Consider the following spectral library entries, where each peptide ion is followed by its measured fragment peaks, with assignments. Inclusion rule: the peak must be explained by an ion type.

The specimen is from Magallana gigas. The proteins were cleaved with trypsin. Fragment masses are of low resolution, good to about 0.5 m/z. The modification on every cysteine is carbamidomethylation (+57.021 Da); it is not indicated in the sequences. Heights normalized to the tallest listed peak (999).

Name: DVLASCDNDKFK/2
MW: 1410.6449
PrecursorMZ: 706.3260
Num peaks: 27
215.12 86 b2
294.26 79 y2
328.29 140 b3
399.33 87 b4
422.32 176 y3
507.41 159 y8^2
533.92 85 y9-H2O^2
542.88 451 y9^2
599.51 999 y10^2
646.38 55 b6
648.97 430 y11^2
651.41 187 y5
652.49 95 y5 iso1
697.61 732 prec-H2O^2
766.45 117 y6
909.45 52 y7-NH3
926.43 229 y7
927.44 99 y7 iso1
990.39 128 b9
991.35 51 b9 iso1
995.46 54 y8-H2O
1013.41 587 y8
1014.42 275 y8 iso1
1084.46 394 y9
1085.46 208 y9 iso1
1197.55 105 y10
1265.54 109 b11
ID confidence: 99%

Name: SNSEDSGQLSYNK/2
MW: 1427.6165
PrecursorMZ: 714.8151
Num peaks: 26
401.20 65 b4-NH3
418.28 88 b4
424.30 168 y3
511.19 465 y4
512.24 96 y4 iso1
533.10 69 b5
605.38 110 y11-H2O^2
614.34 161 y11^2
620.27 57 b6
624.24 275 y5
671.38 148 y12^2
705.93 999 prec-H2O^2
787.22 56 b8-H2O
805.22 75 b8
809.41 150 y7
810.46 59 y7 iso1
896.39 188 y8
897.43 81 y8 iso1
900.41 102 b9-H2O
901.32 108 b9-NH3
918.34 186 b9
919.29 70 b9 iso1
1005.45 84 b10
1011.38 239 y9
1012.39 103 y9 iso1
1227.46 100 y11
ID confidence: 99%

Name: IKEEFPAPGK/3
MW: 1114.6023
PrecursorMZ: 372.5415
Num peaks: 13
147.19 46 y1
235.26 999 y5^2
301.31 499 y3
315.33 88 b5-H2O^2
324.33 985 b5^2
354.27 119 y4-H2O or b3-NH3
408.36 383 b7^2
469.28 794 y5
470.31 169 y5 iso1
485.25 112 b9^2
500.28 78 b4
647.33 330 b5
648.32 94 b5 iso1
ID confidence: 99%

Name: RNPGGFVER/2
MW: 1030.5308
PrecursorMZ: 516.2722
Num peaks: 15
157.14 95 y1-H2O
175.06 449 y1
254.18 142 b2-NH3
271.17 276 b2
607.35 93 y5
629.26 309 b6
728.40 460 b7
729.34 218 b7 iso1
761.37 999 y7
762.39 381 y7 iso1
829.38 167 a8
840.37 92 b8-NH3
857.39 987 b8
875.40 525 y8
876.41 265 y8 iso1
ID confidence: 99%

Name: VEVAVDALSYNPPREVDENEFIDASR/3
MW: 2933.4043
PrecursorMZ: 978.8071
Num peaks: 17
708.39 43 y6
797.44 86 b8
798.55 41 b8 iso1
839.12 105 y14^2
887.61 999 y15^2
944.22 209 y16^2
1026.17 325 y17^2
1069.68 520 y18^2
1126.18 265 y19^2
1161.60 226 b11 or y20^2
1187.82 59 b21^2
1195.64 76 y10
1219.30 372 y21^2
1244.32 77 b22^2
1268.83 155 y22^2
1304.32 178 y23^2
1353.79 132 y24^2
ID confidence: 99%